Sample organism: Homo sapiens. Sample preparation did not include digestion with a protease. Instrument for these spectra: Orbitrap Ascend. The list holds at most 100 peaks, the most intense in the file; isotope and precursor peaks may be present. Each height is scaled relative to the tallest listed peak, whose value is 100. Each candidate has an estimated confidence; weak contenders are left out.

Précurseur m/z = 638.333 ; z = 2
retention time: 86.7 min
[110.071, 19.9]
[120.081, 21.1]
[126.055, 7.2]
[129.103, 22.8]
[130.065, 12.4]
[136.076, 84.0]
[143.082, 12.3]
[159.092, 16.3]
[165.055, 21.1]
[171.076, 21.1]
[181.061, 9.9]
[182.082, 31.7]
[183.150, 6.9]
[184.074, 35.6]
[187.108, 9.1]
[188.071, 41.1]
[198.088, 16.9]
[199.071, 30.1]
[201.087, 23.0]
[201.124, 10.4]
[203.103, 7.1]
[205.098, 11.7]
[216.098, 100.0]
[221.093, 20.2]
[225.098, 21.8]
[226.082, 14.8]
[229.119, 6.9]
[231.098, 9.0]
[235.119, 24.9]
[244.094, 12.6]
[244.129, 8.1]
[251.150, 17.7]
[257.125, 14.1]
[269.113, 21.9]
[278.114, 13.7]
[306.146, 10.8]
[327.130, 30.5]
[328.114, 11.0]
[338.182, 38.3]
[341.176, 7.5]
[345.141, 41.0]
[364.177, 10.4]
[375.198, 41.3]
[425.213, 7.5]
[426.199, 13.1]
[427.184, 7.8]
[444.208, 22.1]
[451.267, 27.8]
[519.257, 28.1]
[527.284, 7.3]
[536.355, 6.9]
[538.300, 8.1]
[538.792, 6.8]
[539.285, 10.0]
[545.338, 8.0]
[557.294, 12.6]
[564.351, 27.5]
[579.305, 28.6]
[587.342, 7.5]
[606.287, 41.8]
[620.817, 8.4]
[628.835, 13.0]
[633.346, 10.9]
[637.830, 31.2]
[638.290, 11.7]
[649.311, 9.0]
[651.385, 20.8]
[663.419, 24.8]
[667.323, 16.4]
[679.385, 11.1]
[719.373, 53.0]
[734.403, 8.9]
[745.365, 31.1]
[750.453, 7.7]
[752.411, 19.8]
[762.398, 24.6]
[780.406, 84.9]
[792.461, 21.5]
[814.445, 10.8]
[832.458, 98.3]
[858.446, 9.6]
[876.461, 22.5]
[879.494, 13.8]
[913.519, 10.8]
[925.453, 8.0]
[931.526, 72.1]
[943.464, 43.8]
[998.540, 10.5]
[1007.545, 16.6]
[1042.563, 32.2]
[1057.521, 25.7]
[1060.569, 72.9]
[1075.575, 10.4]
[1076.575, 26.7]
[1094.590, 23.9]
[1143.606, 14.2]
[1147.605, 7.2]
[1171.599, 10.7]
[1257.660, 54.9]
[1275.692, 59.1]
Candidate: NTEVLLSHLSY (very high, 99%)
Bonds covered: 8 of 10
From protein: Friend leukemia integration 1 transcription factor (FLI1, Q01543)
Protein positions: 183-193
Taxon: Homo sapiens
Precursor neutral mass: 1274.651 Da
Residues the ladder does not order: N1-T2, H8-L9
Assigned peaks:
216.098 b2
832.458 y7
136.076 immonium Y
1060.569 y9
931.526 y8
719.373 y6
606.287 y5
345.141 b3
338.182 int. LSH
1042.563 y9-H2O
182.082 y1
327.130 b3-H2O
199.071 b2-NH3
519.257 y4
451.267 int. LLSH
1076.575 b10-H2O
1094.590 b10
876.461 b8-H2O
444.208 b4
269.113 y2
225.098 int. SH
110.071 immonium H
251.150 int. HL
198.088 b2-H2O
1007.545 b9
1143.606 y10-H2O
426.199 b4-H2O
557.294 b5
328.114 b3-NH3
913.519 y8-H2O
814.445 y7-H2O
201.124 int. LS
539.285 b5-H2O
231.098 int. TE
427.184 b4-NH3
425.213 int. SHLS
203.103 int. TE-CO
229.119 int. EV
538.792 b10-H2O(2+)